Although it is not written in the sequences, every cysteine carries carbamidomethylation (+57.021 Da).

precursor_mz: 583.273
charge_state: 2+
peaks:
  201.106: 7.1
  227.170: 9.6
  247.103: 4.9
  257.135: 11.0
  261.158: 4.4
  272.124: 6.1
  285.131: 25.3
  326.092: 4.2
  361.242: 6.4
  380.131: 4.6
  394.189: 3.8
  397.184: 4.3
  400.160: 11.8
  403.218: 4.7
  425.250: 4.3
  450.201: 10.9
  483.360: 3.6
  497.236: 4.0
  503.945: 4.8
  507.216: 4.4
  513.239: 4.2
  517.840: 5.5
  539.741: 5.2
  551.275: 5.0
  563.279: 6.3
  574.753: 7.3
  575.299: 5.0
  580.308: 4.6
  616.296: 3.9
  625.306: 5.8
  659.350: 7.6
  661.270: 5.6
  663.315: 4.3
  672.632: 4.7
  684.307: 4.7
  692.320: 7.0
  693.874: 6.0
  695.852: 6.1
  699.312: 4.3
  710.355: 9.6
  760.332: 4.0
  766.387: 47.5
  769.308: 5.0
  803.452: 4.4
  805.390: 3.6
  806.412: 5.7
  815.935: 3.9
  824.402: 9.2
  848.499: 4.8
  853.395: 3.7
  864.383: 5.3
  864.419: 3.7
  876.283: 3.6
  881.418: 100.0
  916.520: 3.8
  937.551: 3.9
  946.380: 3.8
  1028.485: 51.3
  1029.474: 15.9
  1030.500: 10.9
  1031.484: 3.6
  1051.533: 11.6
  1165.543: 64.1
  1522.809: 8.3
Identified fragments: y4 (580.31), y5 +W (766.39), y6 +D (881.42), y7 +F (1028.49), b2 +HF (285.13), b3 +D (400.16), b5 +WL (699.31), y3-NH3 (450.20), y4-NH3 (563.28), y6-NH3 (864.38), a2 (257.14), precursor-NH3^2 (574.75), precursor (1165.54)
Putative peptide: HFDWLYER
Chance of being right: 99%
Close rivals: none in contention
Formula: C56H72N14O14
Explained intensity: 55%
Bonds covered: 5 of 7
Source protein: Sorting nexin-9 (Snx9, Q91VH2)
Protein's organism: Mus musculus
Observed mass: 1164.531 Da

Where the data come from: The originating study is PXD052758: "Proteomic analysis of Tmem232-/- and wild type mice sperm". Organism(s): Mus musculus. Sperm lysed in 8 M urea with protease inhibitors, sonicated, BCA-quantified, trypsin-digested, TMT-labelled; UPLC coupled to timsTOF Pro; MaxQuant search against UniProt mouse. Conditions of this sample: material: sperm from caudal epididymis; time: 8 weeks old; multiplexed genotypes: Tmem232 knockout and wild type. The peptides result from digestion with trypsin. Instrument of acquisition: timsTOF Pro. These are deconvoluted peaks, so an ion of higher charge, the precursor included, can appear at its 1+ m/z.